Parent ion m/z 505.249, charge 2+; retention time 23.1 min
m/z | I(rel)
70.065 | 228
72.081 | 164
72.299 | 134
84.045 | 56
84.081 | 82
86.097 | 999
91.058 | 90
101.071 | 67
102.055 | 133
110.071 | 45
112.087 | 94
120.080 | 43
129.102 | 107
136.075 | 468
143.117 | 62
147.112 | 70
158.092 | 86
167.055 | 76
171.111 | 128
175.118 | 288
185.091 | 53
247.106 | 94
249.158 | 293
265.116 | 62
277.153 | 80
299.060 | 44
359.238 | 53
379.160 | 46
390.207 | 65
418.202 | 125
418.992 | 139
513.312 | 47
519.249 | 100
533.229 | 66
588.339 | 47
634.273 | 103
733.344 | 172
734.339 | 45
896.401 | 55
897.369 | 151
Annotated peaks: y1 +R at 175.118 | y3 +TN at 390.207 | y4 +E at 519.249 | y5 +D at 634.273 | y6 +V at 733.344 | y7 +Y at 896.401 | b2 +LY at 277.153 | y1-NH3 at 158.092 | a2 at 249.158 | imm V at 72.081 | imm E-H2O at 84.045 | imm L/I at 86.097 | imm E at 102.055 | imm R-NH3 at 112.087 | imm Y at 136.075
Peptide candidates:
  LYVDETNR: secure, 99%
Mods: none
Calculated mass: 1008.4876 Da
Share of listed intensity explained: 60%
Bond coverage: 6 of 7
Protein match: N-acetyltransferase, GNAT family (NITMOv2_0247, A0A0K2G6T5)
Position in protein: 113-120

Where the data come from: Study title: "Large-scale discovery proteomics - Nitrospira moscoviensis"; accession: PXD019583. Biological source: Nitrospira moscoviensis. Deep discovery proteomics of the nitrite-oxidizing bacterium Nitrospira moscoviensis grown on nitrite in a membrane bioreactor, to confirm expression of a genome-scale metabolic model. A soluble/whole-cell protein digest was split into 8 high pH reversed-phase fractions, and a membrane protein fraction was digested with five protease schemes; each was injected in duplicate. Sample details: run type: fraction series; strain: M-1; genome: NZ_CP011801.1; material: cells; medium: NOB mineral salts medium with nitrite; setting: membrane bioreactor, steady state; extract: soluble protein fraction, high pH reversed-phase fractionated; fraction: high pH fraction 2. Protease: trypsin. The data come from Q Exactive.